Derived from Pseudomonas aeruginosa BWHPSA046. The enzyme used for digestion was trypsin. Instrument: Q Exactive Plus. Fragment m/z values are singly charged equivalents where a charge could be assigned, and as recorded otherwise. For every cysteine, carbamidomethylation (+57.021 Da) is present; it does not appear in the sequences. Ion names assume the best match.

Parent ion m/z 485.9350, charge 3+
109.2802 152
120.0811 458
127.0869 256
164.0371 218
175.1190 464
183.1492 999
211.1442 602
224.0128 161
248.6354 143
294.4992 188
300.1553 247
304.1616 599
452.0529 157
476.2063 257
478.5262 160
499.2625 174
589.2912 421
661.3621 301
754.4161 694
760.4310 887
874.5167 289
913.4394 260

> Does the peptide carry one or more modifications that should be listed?
No modifications to list.

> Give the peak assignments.
- 754.4161: b7
- 304.1616: y2
- 175.1190: y1
- 589.2912: y5
- 476.2063: y4
- 499.2625: b4

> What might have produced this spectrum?
RDNLLAAILGDER
Probability: 99%